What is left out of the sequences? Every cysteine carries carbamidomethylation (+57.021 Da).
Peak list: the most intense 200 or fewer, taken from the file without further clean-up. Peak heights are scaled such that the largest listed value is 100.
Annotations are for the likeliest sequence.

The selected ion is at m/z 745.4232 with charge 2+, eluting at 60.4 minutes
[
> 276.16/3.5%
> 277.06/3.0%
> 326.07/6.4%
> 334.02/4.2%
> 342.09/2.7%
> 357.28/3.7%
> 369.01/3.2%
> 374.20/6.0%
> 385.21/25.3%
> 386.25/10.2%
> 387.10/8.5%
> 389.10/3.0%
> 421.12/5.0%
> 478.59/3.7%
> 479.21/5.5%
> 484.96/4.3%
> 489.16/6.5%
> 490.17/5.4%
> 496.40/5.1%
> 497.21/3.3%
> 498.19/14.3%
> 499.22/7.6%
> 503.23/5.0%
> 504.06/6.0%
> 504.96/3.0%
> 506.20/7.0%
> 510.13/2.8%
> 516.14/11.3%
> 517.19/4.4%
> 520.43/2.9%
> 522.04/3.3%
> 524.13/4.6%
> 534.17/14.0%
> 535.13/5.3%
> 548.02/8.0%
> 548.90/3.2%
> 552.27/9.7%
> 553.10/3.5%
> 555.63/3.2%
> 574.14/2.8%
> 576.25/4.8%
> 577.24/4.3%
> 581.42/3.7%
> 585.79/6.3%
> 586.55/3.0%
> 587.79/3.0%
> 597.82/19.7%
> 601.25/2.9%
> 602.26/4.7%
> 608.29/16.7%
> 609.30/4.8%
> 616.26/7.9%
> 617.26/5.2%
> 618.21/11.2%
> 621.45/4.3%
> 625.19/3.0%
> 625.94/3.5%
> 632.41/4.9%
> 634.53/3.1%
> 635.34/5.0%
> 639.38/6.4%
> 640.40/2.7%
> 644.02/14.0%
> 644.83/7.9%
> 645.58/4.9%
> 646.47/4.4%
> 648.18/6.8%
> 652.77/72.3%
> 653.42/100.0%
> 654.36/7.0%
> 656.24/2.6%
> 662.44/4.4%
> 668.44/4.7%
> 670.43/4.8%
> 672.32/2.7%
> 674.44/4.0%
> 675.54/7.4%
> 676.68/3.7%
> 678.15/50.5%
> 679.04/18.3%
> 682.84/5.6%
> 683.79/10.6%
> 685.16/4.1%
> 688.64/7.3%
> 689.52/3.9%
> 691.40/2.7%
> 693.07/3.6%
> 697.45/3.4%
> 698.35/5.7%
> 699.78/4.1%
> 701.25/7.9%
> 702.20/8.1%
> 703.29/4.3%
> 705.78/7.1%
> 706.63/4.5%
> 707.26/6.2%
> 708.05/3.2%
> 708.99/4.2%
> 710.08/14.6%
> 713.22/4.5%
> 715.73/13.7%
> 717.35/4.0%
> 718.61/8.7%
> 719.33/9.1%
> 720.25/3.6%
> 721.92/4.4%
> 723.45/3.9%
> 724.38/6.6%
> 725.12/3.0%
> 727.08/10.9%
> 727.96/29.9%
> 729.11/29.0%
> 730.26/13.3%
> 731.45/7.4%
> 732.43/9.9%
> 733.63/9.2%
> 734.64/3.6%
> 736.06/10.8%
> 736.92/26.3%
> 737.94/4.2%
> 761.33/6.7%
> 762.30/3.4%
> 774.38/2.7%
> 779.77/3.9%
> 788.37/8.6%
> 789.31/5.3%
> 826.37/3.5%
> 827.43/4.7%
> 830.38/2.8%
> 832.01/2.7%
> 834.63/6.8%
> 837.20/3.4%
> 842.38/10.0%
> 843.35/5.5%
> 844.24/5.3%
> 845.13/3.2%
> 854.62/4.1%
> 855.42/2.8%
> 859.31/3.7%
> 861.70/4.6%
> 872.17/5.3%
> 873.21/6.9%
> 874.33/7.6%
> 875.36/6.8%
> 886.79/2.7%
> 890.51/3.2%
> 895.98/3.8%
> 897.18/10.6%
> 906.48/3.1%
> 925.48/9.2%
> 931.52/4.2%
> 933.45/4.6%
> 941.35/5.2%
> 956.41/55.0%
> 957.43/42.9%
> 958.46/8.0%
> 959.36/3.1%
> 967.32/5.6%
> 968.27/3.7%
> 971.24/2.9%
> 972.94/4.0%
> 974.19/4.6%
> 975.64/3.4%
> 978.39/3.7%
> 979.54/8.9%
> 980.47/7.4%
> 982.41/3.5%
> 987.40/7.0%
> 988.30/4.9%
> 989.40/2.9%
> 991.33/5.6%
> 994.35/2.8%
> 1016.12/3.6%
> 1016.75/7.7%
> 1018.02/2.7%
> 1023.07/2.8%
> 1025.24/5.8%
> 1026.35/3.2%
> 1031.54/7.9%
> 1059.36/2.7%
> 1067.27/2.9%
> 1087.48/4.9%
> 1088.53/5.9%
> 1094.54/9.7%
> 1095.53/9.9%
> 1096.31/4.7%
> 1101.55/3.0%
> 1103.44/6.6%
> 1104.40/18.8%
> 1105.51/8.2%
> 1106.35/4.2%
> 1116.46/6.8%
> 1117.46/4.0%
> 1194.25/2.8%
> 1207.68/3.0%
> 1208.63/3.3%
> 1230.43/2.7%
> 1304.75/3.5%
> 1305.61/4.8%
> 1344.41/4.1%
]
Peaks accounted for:
  374.20 y3
  503.23 y4
  842.38 y7
  979.54 y8
  1094.54 y9
  548.02 y9++
  1207.68 y10
  1304.75 y11
  652.77 y11++
  710.08 y12++
  761.33 b7
  762.30 b7 isotope
  843.35 y7 isotope
Proposed sequence: ANPIDHLLLENLK
Estimated confidence: almost certain
Mass error: +1.2 ppm; Bonds covered: 9 of 12; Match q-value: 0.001; Stretches of unproven order: N11-K13

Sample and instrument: For digestion, trypsin was used. The fragmentation method was CID. The fragment scans are low resolution (about ±0.5 m/z).